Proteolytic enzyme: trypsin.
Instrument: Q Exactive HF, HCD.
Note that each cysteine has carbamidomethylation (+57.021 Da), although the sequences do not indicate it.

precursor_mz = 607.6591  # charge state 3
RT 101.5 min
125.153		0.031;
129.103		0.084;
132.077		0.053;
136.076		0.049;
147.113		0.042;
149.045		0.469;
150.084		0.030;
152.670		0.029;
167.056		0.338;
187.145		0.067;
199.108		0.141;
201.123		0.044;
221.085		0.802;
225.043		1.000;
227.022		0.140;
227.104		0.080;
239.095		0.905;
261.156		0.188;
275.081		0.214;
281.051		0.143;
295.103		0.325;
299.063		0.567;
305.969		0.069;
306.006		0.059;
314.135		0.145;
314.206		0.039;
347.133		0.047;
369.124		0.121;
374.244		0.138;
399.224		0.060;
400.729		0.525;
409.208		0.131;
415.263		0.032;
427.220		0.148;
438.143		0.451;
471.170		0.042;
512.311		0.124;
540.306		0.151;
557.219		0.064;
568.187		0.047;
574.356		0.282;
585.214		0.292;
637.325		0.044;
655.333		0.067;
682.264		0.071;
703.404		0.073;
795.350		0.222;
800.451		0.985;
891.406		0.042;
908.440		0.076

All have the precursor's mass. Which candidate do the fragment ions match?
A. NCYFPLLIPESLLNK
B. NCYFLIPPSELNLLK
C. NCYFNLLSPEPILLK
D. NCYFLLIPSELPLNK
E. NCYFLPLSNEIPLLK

The answer is A, NCYFPLLIPESLLNK.

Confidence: very high, 99%
Marked peaks: {"y1-H2O": 129.103, "Imm-Y": 136.076, "y1": 147.113, "y2": 261.156, "b2": 275.081, "int PES": 314.135, "int SLL": 314.206, "y3": 374.244, "y7^2": 400.729, "int IPES": 427.220, "b3": 438.143, "int CYF": 471.170, "int PESLL": 540.306, "a4": 557.219, "b4-NH3": 568.187, "y5": 574.356, "b4": 585.214, "b5": 682.264, "y6": 703.404, "b6": 795.350, "y7": 800.451, "b7-NH3": 891.406, "b7": 908.440}